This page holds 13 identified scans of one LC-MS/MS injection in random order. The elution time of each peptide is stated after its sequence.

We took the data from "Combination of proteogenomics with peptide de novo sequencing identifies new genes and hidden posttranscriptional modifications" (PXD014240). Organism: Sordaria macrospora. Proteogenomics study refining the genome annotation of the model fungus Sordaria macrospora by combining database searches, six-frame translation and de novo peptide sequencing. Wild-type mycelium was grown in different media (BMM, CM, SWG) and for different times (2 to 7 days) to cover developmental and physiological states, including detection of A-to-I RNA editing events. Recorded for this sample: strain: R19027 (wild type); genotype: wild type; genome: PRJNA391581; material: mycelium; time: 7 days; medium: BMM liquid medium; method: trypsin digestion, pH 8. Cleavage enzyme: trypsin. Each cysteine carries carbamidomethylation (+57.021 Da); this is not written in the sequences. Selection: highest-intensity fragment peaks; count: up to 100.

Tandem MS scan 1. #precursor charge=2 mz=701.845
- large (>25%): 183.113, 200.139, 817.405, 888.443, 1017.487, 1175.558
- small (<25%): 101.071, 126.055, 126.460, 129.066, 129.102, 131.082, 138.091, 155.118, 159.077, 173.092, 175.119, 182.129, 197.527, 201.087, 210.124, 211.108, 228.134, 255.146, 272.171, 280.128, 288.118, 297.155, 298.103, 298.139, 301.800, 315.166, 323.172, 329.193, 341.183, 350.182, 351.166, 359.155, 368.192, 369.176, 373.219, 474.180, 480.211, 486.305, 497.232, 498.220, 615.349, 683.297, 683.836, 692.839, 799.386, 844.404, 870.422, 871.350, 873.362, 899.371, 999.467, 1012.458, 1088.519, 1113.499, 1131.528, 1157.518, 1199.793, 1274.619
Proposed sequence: QVSAEADSEITPR 0.99
Annotated peaks:
175.12  y1
272.17  y2
373.22  y3
486.31  y4
615.35  y5
817.41  y7
888.44  y8
1017.49  y9
1088.52  y10
1175.56  y11
1274.62  y12
228.13  b2
315.17  b3
1131.53  b11
255.15  y2-NH3
799.39  y7-H2O
870.42  y8-H2O
999.47  y9-H2O
210.12  b2-H2O
211.11  b2-NH3
297.16  b3-H2O
298.14  b3-NH3
368.19  b4-H2O
369.18  b4-NH3
497.23  b5-H2O
498.22  b5-NH3
683.30  b7-H2O
899.37  b9-H2O
1012.46  b10-H2O
1113.50  b11-H2O
101.07  a1
200.14  a2
692.84  p-H2O²⁺
131.08  int(SA-CO)
159.08  int(SA)
173.09  int(AE-CO)
201.09  int(AE)
288.12  int(SAE)
359.16  int(SAEA)
RT: 23.2 min

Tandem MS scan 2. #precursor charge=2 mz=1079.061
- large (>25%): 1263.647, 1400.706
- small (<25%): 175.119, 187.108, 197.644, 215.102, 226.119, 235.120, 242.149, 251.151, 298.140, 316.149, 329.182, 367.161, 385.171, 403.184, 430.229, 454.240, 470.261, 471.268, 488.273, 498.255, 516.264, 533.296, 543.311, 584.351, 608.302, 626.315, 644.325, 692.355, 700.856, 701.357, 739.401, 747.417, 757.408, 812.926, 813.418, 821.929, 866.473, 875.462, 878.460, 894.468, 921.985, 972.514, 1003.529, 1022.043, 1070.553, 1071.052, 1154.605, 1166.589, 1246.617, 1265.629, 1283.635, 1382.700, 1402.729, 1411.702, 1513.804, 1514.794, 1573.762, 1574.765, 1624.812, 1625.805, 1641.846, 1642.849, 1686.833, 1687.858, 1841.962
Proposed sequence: DVTSLQIHPYQQYLPQAR 0.99
Annotated peaks:
175.12  y1
471.27  y4
584.35  y5
747.42  y6
1003.53  y8
1166.59  y9
1263.65  y10
1400.71  y11
700.86  y11²⁺
1513.80  y12
1641.85  y13
1841.96  y15
215.10  b2
316.15  b3
403.18  b4
516.26  b5
644.33  b6
757.41  b7
894.47  b8
1573.76  b13
1686.83  b14
454.24  y4-NH3
1246.62  y10-NH3
1624.81  y13-NH3
298.14  b3-H2O
385.17  b4-H2O
498.26  b5-H2O
626.32  b6-H2O
739.40  b7-H2O
187.11  a2
488.27  a5
866.47  a8
1070.55  p-NH3²⁺
226.12  int(PQ)
235.12  int(HP)
242.15  int(LQ)
251.15  int(IH)
329.18  int(SLQ)
430.23  int(TSLQ)
1574.77  b13+i
1625.81  y13-NH3+i
1642.85  y13+i
RT: 60.6 min

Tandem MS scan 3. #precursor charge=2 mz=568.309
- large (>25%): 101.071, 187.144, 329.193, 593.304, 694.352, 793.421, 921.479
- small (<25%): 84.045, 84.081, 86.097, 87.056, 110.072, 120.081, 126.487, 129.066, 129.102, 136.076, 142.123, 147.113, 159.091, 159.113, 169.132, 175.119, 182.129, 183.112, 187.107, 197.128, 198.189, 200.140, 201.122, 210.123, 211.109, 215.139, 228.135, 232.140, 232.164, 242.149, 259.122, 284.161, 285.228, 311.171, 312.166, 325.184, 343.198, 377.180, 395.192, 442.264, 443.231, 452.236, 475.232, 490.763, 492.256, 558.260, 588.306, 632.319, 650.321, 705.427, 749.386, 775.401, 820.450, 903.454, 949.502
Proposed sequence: TLQVTTYPGR 0.99
Annotated peaks:
175.12  y1
232.14  y2
329.19  y3
492.26  y4
593.30  y5
694.35  y6
793.42  y7
921.48  y8
215.14  b2
343.20  b3
442.26  b4
312.17  y3-NH3
475.23  y4-NH3
452.24  y8-H2O²⁺
197.13  b2-H2O
325.18  b3-H2O
187.14  a2
183.11  int(VT-H2O)
200.14  int(QV-CO)
201.12  int(VT)
228.14  int(QV)
242.15  int(LQ)
84.05  immonium Q-NH3
86.10  immonium L/I
101.07  immonium Q
136.08  immonium Y
RT: 30.0 min

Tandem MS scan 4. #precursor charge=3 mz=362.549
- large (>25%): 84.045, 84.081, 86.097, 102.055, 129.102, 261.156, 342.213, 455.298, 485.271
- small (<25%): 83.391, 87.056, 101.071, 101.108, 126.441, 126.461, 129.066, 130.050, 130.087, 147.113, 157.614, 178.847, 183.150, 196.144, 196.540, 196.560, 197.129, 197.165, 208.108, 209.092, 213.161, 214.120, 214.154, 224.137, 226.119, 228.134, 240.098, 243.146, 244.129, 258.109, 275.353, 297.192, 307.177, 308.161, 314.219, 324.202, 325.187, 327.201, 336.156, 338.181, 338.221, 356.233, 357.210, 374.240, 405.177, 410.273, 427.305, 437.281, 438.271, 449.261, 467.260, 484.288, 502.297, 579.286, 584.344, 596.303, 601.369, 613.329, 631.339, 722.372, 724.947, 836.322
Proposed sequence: KNVLEQLNK 0.99
Annotated peaks:
147.11  y1
261.16  y2
374.24  y3
502.30  y4
631.34  y5
243.15  b2
342.21  b3
455.30  b4
584.34  b5
129.10  y1-H2O
130.09  y1-NH3
244.13  y2-NH3
357.21  y3-NH3
484.29  y4-H2O
485.27  y4-NH3
613.33  y5-H2O
226.12  b2-NH3
324.20  b3-H2O
325.19  b3-NH3
438.27  b4-NH3
101.11  a1
314.22  a3
427.31  a4
213.16  int(VL)
214.12  int(NV)
228.13  int(LN)
240.10  int(EQ-H2O)
258.11  int(EQ)
327.20  int(NVL)
84.05  immonium E-H2O
84.08  immonium K-NH3
86.10  immonium L/I
87.06  immonium N
101.07  immonium Q
102.06  immonium E
RT: 16.4 min

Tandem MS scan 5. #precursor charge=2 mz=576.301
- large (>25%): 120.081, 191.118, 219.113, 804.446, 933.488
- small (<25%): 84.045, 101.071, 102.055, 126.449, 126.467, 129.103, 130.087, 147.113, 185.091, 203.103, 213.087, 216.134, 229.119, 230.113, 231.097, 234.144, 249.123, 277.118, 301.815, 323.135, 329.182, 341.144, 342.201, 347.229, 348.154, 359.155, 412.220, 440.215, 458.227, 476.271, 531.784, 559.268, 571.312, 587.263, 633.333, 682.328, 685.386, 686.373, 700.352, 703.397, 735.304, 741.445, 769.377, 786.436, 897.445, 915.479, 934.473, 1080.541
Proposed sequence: AFETQVELSK 0.99
Annotated peaks:
147.11  y1
234.14  y2
347.23  y3
476.27  y4
703.40  y6
804.45  y7
933.49  y8
219.11  b2
348.15  b3
129.10  y1-H2O
130.09  y1-NH3
216.13  y2-H2O
685.39  y6-H2O
686.37  y6-NH3
786.44  y7-H2O
915.48  y8-H2O
191.12  a2
203.10  int(ET-CO)
213.09  int(ET-H2O)
229.12  int(VE)
230.11  int(TQ)
231.10  int(ET)
249.12  int(FE-CO)
277.12  int(FE)
329.18  int(TQV)
341.14  int(ETQ-H2O)
342.20  int(VEL)
359.16  int(ETQ)
458.23  int(ETQV)
84.05  immonium E-H2O
101.07  immonium Q
102.06  immonium E
120.08  immonium F
RT: 33.7 min

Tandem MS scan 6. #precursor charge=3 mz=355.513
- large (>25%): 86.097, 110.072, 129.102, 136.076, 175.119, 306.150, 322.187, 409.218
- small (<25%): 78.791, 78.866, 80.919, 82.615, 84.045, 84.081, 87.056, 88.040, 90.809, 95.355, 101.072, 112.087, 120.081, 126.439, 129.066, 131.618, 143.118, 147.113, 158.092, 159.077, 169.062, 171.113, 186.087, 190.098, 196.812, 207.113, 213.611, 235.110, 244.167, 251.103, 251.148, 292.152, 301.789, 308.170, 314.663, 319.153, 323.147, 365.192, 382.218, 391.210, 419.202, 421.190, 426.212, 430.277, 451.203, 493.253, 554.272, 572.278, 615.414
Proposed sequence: GLHGQYSFR 0.99
Annotated peaks:
175.12  y1
322.19  y2
409.22  y3
572.28  y4
171.11  b2
308.17  b3
365.19  b4
493.25  b5
158.09  y1-NH3
391.21  y3-H2O
554.27  y4-H2O
143.12  a2
186.09  int(GQ)
251.10  int(YS)
251.15  int(LH)
323.15  int(HGQ)
84.05  immonium Q-NH3
86.10  immonium L/I
101.07  immonium Q
110.07  immonium H
112.09  immonium R-NH3
120.08  immonium F
136.08  immonium Y
RT: 13.2 min

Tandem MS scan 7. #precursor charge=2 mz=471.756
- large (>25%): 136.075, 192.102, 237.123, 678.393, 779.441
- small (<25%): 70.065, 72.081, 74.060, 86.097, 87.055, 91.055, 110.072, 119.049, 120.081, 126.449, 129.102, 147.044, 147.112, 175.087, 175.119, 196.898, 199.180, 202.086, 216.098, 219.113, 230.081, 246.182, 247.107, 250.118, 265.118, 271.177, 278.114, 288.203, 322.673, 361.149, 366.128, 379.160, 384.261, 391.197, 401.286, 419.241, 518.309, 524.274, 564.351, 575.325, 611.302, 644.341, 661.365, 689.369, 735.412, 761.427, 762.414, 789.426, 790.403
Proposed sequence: YTNYLLR 0.99
Annotated peaks:
175.12  y1
288.20  y2
401.29  y3
564.35  y4
678.39  y5
779.44  y6
265.12  b2
379.16  b3
271.18  y2-NH3
384.26  y3-NH3
661.37  y5-NH3
761.43  y6-H2O
762.41  y6-NH3
247.11  b2-H2O
361.15  b3-H2O
237.12  a2
216.10  int(TN)
250.12  int(NY-CO)
278.11  int(NY)
391.20  int(NYL)
74.06  immonium T
86.10  immonium L/I
87.06  immonium N
136.08  immonium Y
Likely co-fragmented peptide: RVYVGNLSYDVK (3+, m/z 471.59): y1 147.11, y2 246.18, b3 419.24, b4 518.31, y4 524.27, y5 611.30, b6 689.37
RT: 34.6 min

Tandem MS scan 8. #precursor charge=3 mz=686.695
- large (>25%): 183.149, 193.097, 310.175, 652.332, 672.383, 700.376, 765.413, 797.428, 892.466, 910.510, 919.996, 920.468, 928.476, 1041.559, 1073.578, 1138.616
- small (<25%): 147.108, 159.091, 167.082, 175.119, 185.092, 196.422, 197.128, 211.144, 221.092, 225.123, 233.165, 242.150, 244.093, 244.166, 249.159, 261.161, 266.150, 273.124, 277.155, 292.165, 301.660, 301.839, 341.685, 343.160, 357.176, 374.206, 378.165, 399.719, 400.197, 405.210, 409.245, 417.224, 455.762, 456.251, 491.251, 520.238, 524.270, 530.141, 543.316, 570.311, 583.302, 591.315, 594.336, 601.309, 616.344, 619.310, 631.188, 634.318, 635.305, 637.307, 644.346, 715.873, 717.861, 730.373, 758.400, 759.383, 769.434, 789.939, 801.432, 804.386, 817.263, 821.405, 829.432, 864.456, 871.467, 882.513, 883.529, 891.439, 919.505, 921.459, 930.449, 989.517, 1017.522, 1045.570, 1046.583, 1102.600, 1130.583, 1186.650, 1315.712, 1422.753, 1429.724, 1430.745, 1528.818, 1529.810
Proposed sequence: GYPYRPSVPLYLQDVYK 0.99
Annotated peaks:
310.18  y2
409.25  y3
524.27  y4
652.33  y5
765.41  y6
928.48  y7
1041.56  y8
1138.62  y9
919.51  y15²⁺
221.09  b2
637.31  b5
821.41  b7
920.47  b8
1017.52  b9
1130.58  b10
292.17  y2-H2O
634.32  y5-H2O
635.31  y5-NH3
374.21  y6-H2O²⁺
619.31  b5-H2O
759.38  b13-NH3²⁺
193.10  a2
892.47  a8
989.52  a9
1102.60  a10
167.08  int(PS-H2O)
183.15  int(PL-CO)
185.09  int(PS)
197.13  int(VP)
211.14  int(PL)
242.15  int(LQ)
244.09  int(QD)
249.16  int(LY-CO)
277.16  int(LY)
343.16  int(QDV)
357.18  int(LQD)
378.17  int(DVY)
417.22  int(PYR)
520.24  int(YLQD)
601.31  int(PYRPS)
700.38  int(PYRPSV)
730.37  int(PLYLQD)
RT: 63.3 min

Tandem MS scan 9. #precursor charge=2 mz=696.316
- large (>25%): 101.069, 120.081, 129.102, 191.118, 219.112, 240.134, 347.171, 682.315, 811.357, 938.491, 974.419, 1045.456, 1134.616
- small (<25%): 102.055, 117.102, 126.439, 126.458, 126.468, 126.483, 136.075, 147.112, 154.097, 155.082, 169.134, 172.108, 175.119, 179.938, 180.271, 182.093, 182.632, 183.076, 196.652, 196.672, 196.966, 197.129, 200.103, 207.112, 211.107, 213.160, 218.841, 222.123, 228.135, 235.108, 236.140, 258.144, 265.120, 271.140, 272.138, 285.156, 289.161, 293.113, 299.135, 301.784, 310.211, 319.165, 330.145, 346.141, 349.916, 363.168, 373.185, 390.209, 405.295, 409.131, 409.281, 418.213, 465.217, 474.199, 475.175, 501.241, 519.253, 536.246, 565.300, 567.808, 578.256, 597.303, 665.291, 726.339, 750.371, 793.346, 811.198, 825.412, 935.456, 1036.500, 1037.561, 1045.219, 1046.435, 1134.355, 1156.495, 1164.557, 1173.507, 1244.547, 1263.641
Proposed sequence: FAQAYEYETNR 0.99
Annotated peaks:
175.12  y1
289.16  y2
390.21  y3
519.25  y4
682.32  y5
811.36  y6
974.42  y7
1045.46  y8
1173.51  y9
1244.55  y10
219.11  b2
347.17  b3
272.14  y2-NH3
373.19  y3-NH3
501.24  y4-H2O
665.29  y5-NH3
793.35  y6-H2O
1156.50  y9-NH3
578.26  y9-H2O²⁺
330.15  b3-NH3
191.12  a2
172.11  int(AQ-CO)
200.10  int(AQ)
207.11  int(AY-CO)
235.11  int(AY)
265.12  int(YE-CO)
271.14  int(AQA)
293.11  int(YE)
363.17  int(QAY)
102.06  immonium E
120.08  immonium F
136.08  immonium Y
Likely co-fragmented peptide: KEPVLVEGYTTR (2+, m/z 696.38): b2 258.14, y5 597.30, y6 726.34, y7 825.41, y8 938.49, y9 1037.56, y10 1134.62
RT: 26.9 min

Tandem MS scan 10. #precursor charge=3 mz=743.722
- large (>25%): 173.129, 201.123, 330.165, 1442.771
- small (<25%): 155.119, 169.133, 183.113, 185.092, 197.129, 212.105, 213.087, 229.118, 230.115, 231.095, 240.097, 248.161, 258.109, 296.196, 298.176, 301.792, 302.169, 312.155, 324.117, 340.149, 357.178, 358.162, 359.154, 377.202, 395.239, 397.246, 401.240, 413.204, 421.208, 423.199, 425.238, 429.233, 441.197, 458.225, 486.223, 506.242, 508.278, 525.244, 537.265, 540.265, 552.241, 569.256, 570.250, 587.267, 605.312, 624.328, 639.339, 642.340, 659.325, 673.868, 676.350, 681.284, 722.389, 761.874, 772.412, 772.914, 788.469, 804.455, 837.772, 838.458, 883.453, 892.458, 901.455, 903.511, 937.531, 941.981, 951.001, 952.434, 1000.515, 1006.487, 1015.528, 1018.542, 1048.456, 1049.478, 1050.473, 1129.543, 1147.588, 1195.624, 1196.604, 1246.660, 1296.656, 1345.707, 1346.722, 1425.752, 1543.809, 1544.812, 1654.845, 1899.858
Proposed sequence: TVEVEQTPVVEDVKAVEETK 0.99
Annotated peaks:
248.16  y2
377.20  y3
506.24  y4
605.31  y5
676.35  y6
903.51  y8
1018.54  y9
1147.59  y10
1246.66  y11
1345.71  y12
1442.77  y13
1543.81  y14
772.41  y14²⁺
201.12  b2
330.17  b3
429.23  b4
659.33  y6-NH3
1425.75  y13-NH3
1654.85  y15-NH3
892.46  y16-NH3²⁺
941.98  y17-NH3²⁺
183.11  b2-H2O
312.16  b3-H2O
540.27  b5-H2O
173.13  a2
302.17  a3
401.24  a4
169.13  int(PV-CO)
197.13  int(PV)
212.11  int(QT-H2O)
213.09  int(ET-H2O)
229.12  int(VE)
230.12  int(QT)
231.10  int(ET)
240.10  int(EQ-H2O)
258.11  int(EQ)
296.20  int(PVV)
298.18  int(TPV)
340.15  int(EVE-H2O)
357.18  int(VEQ)
358.16  int(EVE)
359.15  int(EQT)
397.25  int(TPVV)
425.24  int(PVVE)
458.23  int(VEQT)
1544.81  y14+i
RT: 50.4 min

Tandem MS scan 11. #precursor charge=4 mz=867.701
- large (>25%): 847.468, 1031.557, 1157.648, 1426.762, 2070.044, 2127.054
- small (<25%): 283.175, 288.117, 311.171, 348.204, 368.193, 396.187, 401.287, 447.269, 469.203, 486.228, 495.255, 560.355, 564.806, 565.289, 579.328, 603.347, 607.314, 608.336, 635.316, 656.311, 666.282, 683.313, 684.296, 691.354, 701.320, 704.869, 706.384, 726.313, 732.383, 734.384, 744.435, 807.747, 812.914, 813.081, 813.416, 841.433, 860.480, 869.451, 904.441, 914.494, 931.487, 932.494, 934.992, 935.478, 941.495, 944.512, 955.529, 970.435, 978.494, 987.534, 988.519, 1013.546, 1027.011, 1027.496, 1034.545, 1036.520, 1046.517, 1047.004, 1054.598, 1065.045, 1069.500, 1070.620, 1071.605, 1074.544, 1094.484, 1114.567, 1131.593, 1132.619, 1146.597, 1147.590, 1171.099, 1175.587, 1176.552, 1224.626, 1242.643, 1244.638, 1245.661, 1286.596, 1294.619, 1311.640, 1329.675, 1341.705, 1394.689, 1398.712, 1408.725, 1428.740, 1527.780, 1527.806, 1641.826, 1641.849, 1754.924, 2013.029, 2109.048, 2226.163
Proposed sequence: SAEPLHVLPSPNVGGGSNLNTPGDSPLKESDLLR 0.99
Annotated peaks:
401.29  y3
603.35  y5
732.38  y6
860.48  y7
1070.62  y9
1157.65  y10
579.33  y10²⁺
1329.68  y12
1426.76  y13
1527.81  y14
1641.85  y15
1754.92  y16
934.99  y17²⁺
978.49  y18²⁺
2013.03  y19
2070.04  y20
2127.05  y21
2226.16  y22
813.08  y24³⁺
288.12  b3
635.32  b6
734.38  b7
847.47  b8
944.51  b9
1031.56  b10
564.81  b11²⁺
1242.64  b12
1341.71  b13
1398.71  b14
1408.73  y13-H2O
704.87  y13-H2O²⁺
812.91  y15-NH3²⁺
869.45  y16-NH3²⁺
1027.01  y20-NH3²⁺
2109.05  y21-H2O
1013.55  b10-H2O
1224.63  b12-H2O
691.35  b14-NH3²⁺
706.38  a7
311.17  int(PNV)
348.20  int(PLH)
368.19  int(PNVG)
396.19  int(PSPN)
447.27  int(PLHV)
495.26  int(PSPNV)
560.36  int(PLHVL)
813.42  y24³⁺+i
RT: 65.5 min

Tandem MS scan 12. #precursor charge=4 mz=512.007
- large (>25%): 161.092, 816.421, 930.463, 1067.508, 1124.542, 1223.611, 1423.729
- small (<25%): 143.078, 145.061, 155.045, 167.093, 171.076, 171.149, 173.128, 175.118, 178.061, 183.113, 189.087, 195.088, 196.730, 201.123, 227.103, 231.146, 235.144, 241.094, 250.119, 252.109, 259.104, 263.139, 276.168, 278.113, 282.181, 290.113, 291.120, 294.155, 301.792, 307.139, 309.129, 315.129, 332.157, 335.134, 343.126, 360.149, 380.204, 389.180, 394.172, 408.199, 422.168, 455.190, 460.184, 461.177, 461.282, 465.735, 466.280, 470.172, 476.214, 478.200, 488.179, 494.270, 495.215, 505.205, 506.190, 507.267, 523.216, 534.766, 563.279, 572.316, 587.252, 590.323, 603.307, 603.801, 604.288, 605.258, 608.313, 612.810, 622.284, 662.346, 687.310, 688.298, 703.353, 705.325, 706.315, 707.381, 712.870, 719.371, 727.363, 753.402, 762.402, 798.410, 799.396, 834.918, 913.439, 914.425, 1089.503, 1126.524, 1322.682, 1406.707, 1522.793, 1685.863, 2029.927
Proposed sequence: TSGNYVTVVGHNPEEGKTR 0.99
Annotated peaks:
175.12  y1
276.17  y2
461.28  y4
231.15  y4²⁺
590.32  y5
719.37  y6
816.42  y7
930.46  y8
465.74  y8²⁺
1124.54  y10
1223.61  y11
1322.68  y12
1423.73  y13
1522.79  y14
1685.86  y15
189.09  b2
360.15  b4
523.22  b5
622.28  b6
572.32  y5-H2O
798.41  y7-H2O
799.40  y7-NH3
913.44  y8-NH3
603.31  y11-H2O²⁺
603.80  y11-NH3²⁺
1406.71  y13-NH3
834.92  y15-NH3²⁺
171.08  b2-H2O
343.13  b4-NH3
505.21  b5-H2O
506.19  b5-NH3
605.26  b6-NH3
705.33  b7-H2O
161.09  a2
332.16  a4
145.06  int(SG)
167.09  int(GH-CO)
173.13  int(VT-CO)
183.11  int(VT-H2O)
195.09  int(GH)
201.12  int(VT)
227.10  int(PE)
235.14  int(YV-CO)
241.09  int(SGN-H2O)
250.12  int(NY-CO)
252.11  int(HN)
259.10  int(SGN)
263.14  int(YV)
278.11  int(NY)
294.16  int(VGH)
309.13  int(GHN)
335.13  int(GNY)
408.20  int(VGHN)
422.17  int(SGNY)
478.20  int(HNPE)
RT: 17.2 min

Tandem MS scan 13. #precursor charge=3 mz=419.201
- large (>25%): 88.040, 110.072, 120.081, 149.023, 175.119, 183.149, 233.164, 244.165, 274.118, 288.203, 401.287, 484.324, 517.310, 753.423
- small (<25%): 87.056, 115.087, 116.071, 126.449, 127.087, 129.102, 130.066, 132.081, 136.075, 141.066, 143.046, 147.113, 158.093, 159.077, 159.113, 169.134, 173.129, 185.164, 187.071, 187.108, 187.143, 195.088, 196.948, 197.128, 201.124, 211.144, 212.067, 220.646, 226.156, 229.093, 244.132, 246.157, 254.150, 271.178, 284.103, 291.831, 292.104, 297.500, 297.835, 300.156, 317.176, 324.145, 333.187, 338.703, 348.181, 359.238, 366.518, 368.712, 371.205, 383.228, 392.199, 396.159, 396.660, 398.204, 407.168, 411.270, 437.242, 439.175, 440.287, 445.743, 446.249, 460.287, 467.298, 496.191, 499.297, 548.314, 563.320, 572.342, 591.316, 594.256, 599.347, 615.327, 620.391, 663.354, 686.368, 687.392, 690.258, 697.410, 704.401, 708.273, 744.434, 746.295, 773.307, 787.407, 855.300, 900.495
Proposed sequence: DWHGPDM(ox)LLR 0.99
Annotated peaks:
175.12  y1
288.20  y2
401.29  y3
548.31  y4
663.35  y5
439.18  b3
496.19  b4
708.27  b6
855.30  b7
158.09  y1-NH3
271.18  y2-NH3
484.32  y4-CH4SO
599.35  y5-CH4SO
753.42  y7-CH4SO
284.10  b2-H2O
690.26  b6-H2O
88.04  a1
274.12  a2
407.17  int(HGPD)
110.07  immonium H
Likely co-fragmented peptide: ADLVNNLGTIAR (3+, m/z 419.57): b2 187.07, y2 246.16, b3 300.16, y3 359.24, y4 460.29, y5 517.31, y7 744.43
RT: 49.7 min